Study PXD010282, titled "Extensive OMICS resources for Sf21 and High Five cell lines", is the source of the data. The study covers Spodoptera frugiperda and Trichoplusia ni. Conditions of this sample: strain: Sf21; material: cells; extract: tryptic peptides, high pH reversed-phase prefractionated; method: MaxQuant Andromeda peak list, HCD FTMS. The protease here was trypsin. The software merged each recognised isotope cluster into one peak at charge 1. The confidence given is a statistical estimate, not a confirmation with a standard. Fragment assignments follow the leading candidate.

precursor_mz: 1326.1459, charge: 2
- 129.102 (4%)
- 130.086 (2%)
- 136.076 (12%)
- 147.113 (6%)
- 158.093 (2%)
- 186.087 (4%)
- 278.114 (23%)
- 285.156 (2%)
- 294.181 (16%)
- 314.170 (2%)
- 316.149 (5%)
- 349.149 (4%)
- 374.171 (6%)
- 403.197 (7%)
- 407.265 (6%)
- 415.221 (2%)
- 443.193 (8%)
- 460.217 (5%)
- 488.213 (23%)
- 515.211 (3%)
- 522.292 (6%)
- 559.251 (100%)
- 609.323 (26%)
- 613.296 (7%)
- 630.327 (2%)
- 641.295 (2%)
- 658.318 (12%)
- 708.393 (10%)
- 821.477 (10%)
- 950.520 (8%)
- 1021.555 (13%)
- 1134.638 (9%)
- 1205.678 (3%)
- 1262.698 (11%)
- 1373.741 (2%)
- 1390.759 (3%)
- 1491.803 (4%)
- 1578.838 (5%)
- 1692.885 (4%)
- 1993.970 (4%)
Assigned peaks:
147.113: y1 +K
294.181: y2 +F
407.265: y3 +I
522.292: y4 +D
609.323: y5 +S
708.393: y6 +V
821.477: y7 +L
950.520: y8 +E
1021.555: y9 +A
1134.638: y10 +L
1205.678: y11 +A
1262.698: y12 +G
1390.759: y13 +Q
1491.803: y14 +T
1578.838: y15 +S
1692.885: y16 +N
1993.970: y19 +DDA
374.171: b3 +[Gln->pyro-Glu]-QVY
488.213: b4 +N
559.251: b5 +A
658.318: b6 +V
129.102: y1-18
130.086: y1-17
1373.741: y13-17
641.295: b6-17
460.217: a4
630.327: a6
158.093: internal NA-28
186.087: internal NA
278.114: internal YN
285.156: internal NAV
314.170: internal LAE
316.149: internal SDI
349.149: internal YNA
415.221: internal LVSD
136.076: Imm-Y
Top candidate: [Gln->pyro-Glu]-QVYNAVDDANSTQGALAELVSDIFK, probability 99%
Modified residues: cyclisation to pyroglutamate on the N-terminus | Mass error: +0.4 ppm | Intensity explained: 94% | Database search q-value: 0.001 | Neutral mass: 2650.277 Da | Residues whose order the peaks leave open: Q1-Y3, D7-A9